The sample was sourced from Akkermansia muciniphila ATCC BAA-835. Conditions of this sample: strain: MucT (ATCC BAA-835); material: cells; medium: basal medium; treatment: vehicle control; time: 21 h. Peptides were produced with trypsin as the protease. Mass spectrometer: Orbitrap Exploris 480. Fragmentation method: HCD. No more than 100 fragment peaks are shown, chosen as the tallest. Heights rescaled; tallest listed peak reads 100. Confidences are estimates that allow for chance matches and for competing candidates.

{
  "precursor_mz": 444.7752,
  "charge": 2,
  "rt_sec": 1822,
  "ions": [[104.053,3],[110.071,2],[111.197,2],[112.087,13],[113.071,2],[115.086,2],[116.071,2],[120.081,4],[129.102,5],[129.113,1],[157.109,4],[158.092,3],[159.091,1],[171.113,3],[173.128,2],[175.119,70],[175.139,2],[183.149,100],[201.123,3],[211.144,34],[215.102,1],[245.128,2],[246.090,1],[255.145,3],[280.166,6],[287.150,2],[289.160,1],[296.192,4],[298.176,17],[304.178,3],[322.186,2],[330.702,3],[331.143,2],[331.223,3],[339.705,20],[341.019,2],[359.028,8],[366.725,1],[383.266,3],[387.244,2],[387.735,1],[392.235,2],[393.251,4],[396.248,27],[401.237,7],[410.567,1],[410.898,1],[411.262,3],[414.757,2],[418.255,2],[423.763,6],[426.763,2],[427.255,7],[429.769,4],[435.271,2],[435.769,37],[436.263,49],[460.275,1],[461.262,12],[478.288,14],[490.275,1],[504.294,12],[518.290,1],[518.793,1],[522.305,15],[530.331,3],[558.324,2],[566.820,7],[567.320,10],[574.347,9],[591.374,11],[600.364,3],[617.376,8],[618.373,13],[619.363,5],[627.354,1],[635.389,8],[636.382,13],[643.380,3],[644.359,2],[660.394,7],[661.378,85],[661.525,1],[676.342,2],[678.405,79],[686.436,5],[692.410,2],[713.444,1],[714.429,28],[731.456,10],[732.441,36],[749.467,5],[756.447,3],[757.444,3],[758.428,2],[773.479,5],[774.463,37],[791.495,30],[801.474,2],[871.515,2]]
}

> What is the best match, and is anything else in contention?
PLSIFRR, probability 99%

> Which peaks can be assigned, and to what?
112.087 = immonium R-NH3, 120.081 = immonium F, 129.113 = immonium R, 157.109 = y1-H2O, 158.092 = y1-NH3, 173.128 = int. LS-CO, 175.119 = y1, 183.149 = a2, 201.123 = int. LS, 211.144 = b2, 280.166 = b3-H2O, 296.192 = y4²⁺, 298.176 = b3, 304.178 = int. FR, 330.702 = y5-H2O²⁺, 331.223 = y2, 339.705 = y5²⁺, 383.266 = a4, 387.244 = y6-H2O²⁺, 387.735 = y6-NH3²⁺, 393.251 = b4-H2O, 396.248 = y6²⁺, 411.262 = b4, 435.769 = p-H2O²⁺, 436.263 = p-NH3²⁺, 460.275 = y3-H2O, 461.262 = y3-NH3, 478.288 = y3, 504.294 = int. SIFR, 530.331 = a5, 558.324 = b5, 574.347 = y4-NH3, 591.374 = y4, 660.394 = y5-H2O, 661.378 = y5-NH3, 678.405 = y5, 686.436 = a6, 714.429 = b6, 773.479 = y6-H2O, 774.463 = y6-NH3, 791.495 = y6

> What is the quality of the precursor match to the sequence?
Error in ppm: +1.9 (calculated m/z 444.7743).